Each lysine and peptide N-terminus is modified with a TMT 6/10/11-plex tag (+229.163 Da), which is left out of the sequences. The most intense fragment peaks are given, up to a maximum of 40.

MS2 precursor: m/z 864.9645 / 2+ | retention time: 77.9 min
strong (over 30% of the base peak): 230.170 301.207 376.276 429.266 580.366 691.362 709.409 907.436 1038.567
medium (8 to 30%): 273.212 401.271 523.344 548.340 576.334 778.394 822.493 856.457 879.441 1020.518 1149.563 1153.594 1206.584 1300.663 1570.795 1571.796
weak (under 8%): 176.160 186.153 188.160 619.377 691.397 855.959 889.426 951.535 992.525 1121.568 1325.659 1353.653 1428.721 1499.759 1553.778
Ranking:
- AQFDSEIEGFK, probability 99%
Formula: C73[13C]8H123N15[15N]2O24
Calculated mass: 1727.9136 Da
Explained intensity: 92%
Bonds covered: 10 of 10
Protein: Hsp90 co-chaperone Cdc37 (Cdc37, Q24276)
Position in protein: 246-256
Ion assignments: [(230.170, "whole tag"), (273.212, "a1"), (301.207, "b1"), (376.276, "y1"), (401.271, "a2"), (429.266, "b2"), (523.344, "y2"), (548.340, "a3"), (576.334, "b3"), (580.366, "y3"), (691.362, "b4"), (691.397, "y4-H2O"), (709.409, "y4"), (778.394, "b5"), (822.493, "y5"), (855.959, "precursor-H2O 2+"), (856.457, "precursor-NH3 2+"), (879.441, "a6"), (889.426, "b6-H2O"), (907.436, "b6"), (951.535, "y6"), (992.525, "a7"), (1020.518, "b7"), (1038.567, "y7"), (1121.568, "a8"), (1149.563, "b8"), (1153.594, "y8"), (1206.584, "b9"), (1300.663, "y9"), (1325.659, "a10"), (1353.653, "b10"), (1428.721, "y10")]

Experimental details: The sample derives from Drosophila melanogaster. Sample details: run type: fraction series; strain: w1118; material: thorax (skeletal muscle), male; mixed conditions: age 1 week and 8 weeks; fraction: 12. The protease used was trypsin. Recorded with HCD fragmentation (instrument: Orbitrap Fusion).